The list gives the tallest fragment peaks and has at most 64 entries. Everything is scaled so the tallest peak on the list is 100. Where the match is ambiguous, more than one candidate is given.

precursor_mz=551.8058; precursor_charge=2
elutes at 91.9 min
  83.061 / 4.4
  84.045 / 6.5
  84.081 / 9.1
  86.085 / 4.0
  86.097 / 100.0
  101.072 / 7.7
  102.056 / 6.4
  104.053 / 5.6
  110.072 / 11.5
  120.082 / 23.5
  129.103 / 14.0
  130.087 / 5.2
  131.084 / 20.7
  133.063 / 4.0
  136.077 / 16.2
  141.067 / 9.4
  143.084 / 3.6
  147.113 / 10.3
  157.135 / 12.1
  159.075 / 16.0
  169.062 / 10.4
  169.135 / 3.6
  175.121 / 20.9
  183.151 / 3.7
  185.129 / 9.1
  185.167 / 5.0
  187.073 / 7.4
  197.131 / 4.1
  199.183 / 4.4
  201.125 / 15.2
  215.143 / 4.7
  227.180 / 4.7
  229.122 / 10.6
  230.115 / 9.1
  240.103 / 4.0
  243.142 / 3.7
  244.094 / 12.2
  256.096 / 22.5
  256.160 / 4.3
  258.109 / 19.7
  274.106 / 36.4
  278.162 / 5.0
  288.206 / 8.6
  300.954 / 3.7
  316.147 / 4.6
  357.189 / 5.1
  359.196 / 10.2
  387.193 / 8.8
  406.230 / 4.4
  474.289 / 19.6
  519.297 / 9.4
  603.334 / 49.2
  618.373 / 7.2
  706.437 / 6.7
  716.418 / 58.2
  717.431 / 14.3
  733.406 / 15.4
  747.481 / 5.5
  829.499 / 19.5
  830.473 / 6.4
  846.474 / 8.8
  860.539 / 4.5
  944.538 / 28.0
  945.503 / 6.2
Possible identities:
* ASDLLEWIR | 99%
Chemical formula: C50H79N13O15; Theoretical neutral mass: 1101.5819 Da; Precursor mass error: +13.8 ppm; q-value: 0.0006; Observed mass: 1101.597 Da; Order not fixed by the main ion series: A1-S2
Peaks accounted for: 175.121 = y1, 288.206 = y2, 474.289 = y3, 603.334 = y4, 716.418 = y5, 829.499 = y6, 944.538 = y7, 159.075 = b2, 274.106 = b3, 387.193 = b4, 141.067 = b2-H2O, 256.096 = b3-H2O, 131.084 = a2, 359.196 = a4, 199.183 = LL-CO internal, 201.125 = DL-CO internal, 227.180 = LL internal, 229.122 = DL internal, 84.045 = E-H2O immonium, 86.097 = L/I immonium, 102.056 = E immonium

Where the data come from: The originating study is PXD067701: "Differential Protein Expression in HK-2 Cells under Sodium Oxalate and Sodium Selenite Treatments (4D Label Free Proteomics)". Organism: Homo sapiens. Experimental condition: strain: HK-2; material: cells. Proteolysis was carried out with trypsin. Which instrument and fragmentation? Q Exactive and HCD.